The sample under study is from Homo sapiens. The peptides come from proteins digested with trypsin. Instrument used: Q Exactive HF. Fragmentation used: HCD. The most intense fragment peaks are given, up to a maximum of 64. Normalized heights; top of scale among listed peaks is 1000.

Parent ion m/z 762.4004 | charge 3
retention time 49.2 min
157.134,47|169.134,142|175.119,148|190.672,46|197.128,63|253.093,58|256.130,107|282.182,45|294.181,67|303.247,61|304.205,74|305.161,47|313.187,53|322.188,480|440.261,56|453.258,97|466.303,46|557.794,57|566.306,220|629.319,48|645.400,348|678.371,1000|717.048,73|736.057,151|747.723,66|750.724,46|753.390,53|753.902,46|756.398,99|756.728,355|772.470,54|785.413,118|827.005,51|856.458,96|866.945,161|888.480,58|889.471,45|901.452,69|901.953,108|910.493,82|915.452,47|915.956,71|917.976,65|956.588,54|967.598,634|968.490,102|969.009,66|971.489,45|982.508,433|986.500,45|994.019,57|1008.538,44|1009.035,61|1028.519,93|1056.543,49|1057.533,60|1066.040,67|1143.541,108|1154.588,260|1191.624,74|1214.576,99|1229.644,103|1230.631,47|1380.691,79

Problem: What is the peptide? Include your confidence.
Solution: HDGRLVARPEPATGYTLEFR
P(correct): 0.99

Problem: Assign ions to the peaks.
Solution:
175.119 → y1
322.188 → y2
986.500 → y8
1057.533 → y9
1154.588 → y10
1380.691 → y12
910.493 → y16²⁺
253.093 → b2
678.371 → b6
453.258 → b8²⁺
566.306 → b10²⁺
917.976 → b17²⁺
982.508 → b18²⁺
305.161 → y2-NH3
968.490 → y8-H2O
1008.538 → y18-NH3²⁺
888.480 → b8-NH3
557.794 → b10-NH3²⁺
756.398 → p-H2O³⁺
756.728 → p-NH3³⁺
1009.035 → y18-NH3²⁺ 13C

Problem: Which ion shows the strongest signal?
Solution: That's b6 at m/z 678.371, in other words the first 6 residues (HDGRLV), charge 1+.

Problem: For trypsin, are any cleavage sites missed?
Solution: 1, C-terminal to R4.

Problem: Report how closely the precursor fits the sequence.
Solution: Taking 762.3977 as the calculated m/z, the error equals +3.5 ppm.